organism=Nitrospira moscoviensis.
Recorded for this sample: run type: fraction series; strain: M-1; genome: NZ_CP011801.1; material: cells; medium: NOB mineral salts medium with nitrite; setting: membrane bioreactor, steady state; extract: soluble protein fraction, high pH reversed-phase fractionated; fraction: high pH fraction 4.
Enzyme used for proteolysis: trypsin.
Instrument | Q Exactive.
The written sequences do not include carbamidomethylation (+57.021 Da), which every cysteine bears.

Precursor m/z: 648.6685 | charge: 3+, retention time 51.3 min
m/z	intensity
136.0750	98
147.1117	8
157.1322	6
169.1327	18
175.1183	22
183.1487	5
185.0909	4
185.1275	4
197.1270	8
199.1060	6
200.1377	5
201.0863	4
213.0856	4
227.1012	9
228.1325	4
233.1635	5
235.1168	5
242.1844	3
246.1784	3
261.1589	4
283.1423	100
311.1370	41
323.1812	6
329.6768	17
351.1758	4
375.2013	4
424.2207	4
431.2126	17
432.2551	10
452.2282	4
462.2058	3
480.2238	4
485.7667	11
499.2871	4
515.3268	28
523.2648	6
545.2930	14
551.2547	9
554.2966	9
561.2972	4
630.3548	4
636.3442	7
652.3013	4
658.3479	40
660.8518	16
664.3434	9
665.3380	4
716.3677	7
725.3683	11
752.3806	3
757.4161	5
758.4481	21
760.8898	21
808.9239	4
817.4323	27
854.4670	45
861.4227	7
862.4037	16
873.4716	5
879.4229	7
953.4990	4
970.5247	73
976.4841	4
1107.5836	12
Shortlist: {"YFLAEGGVHPDKDVQIR": "99%"}
Modifications: none | Elemental formula: C88H134N24O26 | Error: -3.3 ppm | Cleavages seen: 11 of 16 | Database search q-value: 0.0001 | Observed mass: 1942.984 Da
Peak assignments: y(1) (175.1183), y(4) (515.3268), y(5) (630.3548), y(6) (758.4481), y(7) (873.4716), y(8) (970.5247), y(8)++ (485.7667), y(9) (1107.5836), y(9)++ (554.2966), y(12)++ (660.8518), y(13)++ (725.3683), y(14)++ (760.8898), y(15)++ (817.4323), b(2) (311.1370), b(3) (424.2207), y(8)-NH3 (953.4990), y(9)-H2O++ (545.2930), y(13)-H2O++ (716.3677), y(14)-NH3++ (752.3806), y(15)-NH3++ (808.9239), a(2) (283.1423), int. LA-CO (157.1322), int. PD-CO (185.0909), int. LA (185.1275), int. VQ-CO (200.1377), int. AE (201.0863), int. PD (213.0856), int. VQ (228.1325), int. FL-CO (233.1635), int. HP (235.1168), int. FL (261.1589), int. GGVH (351.1758), Imm-Y (136.0750)